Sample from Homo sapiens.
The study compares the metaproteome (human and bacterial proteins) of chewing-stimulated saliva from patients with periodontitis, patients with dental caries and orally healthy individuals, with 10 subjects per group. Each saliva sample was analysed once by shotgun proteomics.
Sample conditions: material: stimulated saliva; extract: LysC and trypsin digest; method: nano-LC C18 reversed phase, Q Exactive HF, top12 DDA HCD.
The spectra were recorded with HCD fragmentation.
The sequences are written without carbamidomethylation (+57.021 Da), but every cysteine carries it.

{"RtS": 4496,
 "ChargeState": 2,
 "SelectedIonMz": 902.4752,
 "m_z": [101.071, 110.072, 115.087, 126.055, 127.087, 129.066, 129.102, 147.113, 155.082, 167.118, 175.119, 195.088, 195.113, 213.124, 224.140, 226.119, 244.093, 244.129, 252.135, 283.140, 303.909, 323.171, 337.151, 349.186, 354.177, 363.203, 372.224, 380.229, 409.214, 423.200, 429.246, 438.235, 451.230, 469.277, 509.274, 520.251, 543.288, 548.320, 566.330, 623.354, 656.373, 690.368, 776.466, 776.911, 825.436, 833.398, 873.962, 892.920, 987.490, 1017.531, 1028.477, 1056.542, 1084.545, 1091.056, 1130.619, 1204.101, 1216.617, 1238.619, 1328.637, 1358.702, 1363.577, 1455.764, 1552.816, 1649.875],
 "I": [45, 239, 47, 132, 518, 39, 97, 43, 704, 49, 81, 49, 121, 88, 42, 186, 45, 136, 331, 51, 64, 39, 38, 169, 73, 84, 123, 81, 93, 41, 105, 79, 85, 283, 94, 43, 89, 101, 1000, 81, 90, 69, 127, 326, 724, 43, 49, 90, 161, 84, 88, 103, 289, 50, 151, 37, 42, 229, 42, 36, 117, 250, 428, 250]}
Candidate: GPPPPGGNPQ(+0.98)QPLPPPAGK
Confidence: tentative, 50%
Alternative assignments: GPPPPGGNPQQ(+0.98)PLPPPAGK [tentative, 45%]
Protein match: Basic salivary proline-rich protein 3 (PRB3, Q04118)
Residues: 310-328
Peak identities, assuming the first: immonium Q at 101.071 | a2 at 127.087 | internal-AG at 129.066 | y1-18 at 129.102 | y1 at 147.113 | b2 at 155.082 | internal-PP-28 at 167.118 | internal-PP at 195.113 | a3 at 224.140 | internal-QP at 226.119 | b3 at 252.135 | internal-PPAG at 323.171 | b4 at 349.186 | internal-PPPA at 363.203 | y4 at 372.224 | internal-PPGGN at 423.200 | y5 at 469.277 | internal-PPPGGN at 520.251 | y6 at 566.330 | y8 at 776.466 | y16^2 at 776.911 | y17^2 at 825.436 | y18^2 at 873.962 | b11 at 1028.477 | y11 at 1130.619 | b13 at 1238.619 | y14 at 1358.702 | y15 at 1455.764 | y16 at 1552.816 | y17 at 1649.875